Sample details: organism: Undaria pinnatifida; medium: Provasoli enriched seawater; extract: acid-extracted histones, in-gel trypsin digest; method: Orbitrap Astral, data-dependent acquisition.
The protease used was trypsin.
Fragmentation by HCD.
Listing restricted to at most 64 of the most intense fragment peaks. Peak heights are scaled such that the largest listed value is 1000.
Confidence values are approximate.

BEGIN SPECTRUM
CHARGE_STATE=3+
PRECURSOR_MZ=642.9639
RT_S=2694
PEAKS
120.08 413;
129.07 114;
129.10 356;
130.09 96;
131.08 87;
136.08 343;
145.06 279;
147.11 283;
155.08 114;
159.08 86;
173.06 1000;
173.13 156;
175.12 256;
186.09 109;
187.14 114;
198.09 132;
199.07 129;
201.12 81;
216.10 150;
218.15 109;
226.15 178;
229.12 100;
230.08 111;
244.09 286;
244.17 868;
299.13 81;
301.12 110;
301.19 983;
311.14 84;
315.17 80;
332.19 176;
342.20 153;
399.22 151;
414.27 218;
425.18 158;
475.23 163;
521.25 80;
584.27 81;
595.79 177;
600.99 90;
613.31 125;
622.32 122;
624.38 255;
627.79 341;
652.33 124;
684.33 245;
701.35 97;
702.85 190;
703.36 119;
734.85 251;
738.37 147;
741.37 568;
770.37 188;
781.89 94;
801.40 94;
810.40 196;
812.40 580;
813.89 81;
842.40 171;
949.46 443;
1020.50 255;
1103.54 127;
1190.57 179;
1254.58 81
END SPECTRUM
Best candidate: DGAGSATLSM[Oxidation]AHAGAYFAGR (99%)
Mods: oxidation on M10 | Formula: C81H123N25O28S | Theoretical neutral mass: 1925.8690 Da | Precursor mass error: +0.4 ppm | Intensity explained: 56% | Bonds covered: 13 of 19 | Neutral mass: 1925.870 Da
What each peak is:
120.08,immonium F
129.07,int(GA)
131.08,int(SA-CO)
136.08,immonium Y
145.06,a2
159.08,int(SA)
173.06,b2
173.13,int(LS-CO)
175.12,y1
186.09,int(GAG)
201.12,int(LS)
216.10,a3
244.09,b3
475.23,y9(2+)
584.27,y11(2+)
595.79,y12-CH4SO(2+)
613.31,y5
627.79,y12(2+)
702.85,y14-CH4SO(2+)
734.85,y14(2+)
738.37,y15-CH4SO(2+)
741.37,y7
770.37,y15(2+)
781.89,y16-CH4SO(2+)
810.40,y17-CH4SO(2+)
812.40,y8
813.89,y16(2+)
842.40,y17(2+)
949.46,y9
1020.50,y10
1103.54,y11-CH4SO
1190.57,y12-CH4SO